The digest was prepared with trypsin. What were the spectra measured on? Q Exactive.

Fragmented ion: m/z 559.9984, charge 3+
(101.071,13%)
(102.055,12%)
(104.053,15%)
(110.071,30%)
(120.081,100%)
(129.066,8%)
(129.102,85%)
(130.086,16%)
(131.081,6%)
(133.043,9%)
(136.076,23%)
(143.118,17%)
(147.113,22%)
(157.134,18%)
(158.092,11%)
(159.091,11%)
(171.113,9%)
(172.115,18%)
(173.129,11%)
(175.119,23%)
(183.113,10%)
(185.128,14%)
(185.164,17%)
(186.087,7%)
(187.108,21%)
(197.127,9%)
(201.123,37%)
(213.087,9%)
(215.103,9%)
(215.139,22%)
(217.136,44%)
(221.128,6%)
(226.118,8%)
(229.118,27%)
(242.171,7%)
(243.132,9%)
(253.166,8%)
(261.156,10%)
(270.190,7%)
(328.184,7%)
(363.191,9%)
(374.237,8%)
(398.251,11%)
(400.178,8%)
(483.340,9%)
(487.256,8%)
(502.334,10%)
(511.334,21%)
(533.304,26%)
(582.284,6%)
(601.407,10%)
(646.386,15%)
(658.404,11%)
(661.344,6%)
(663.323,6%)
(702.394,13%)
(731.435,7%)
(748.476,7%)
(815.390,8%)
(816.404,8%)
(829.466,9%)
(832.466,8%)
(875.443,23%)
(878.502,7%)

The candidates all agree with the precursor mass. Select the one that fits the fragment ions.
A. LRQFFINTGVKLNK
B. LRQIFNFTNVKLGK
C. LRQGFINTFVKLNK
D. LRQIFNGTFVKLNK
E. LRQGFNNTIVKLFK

D
Matches (b and y ions) = 8 for A, 5 for B, 10 for C, 12 for D and 3 for E.

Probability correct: 0.99
Annotation: 147.113 y1+; 261.156 y2+; 131.081 y2++; 374.237 y3+; 502.334 y4+; 601.407 y5+; 748.476 y6+; 270.190 b2+; 398.251 b3+; 511.334 b4+; 658.404 b5+; 829.466 b7+; 129.102 y1-H2O+; 130.086 y1-NH3+; 731.435 y6-NH3+; 253.166 b2-NH3+; 483.340 a4+; 101.071 immonium Q; 120.081 immonium F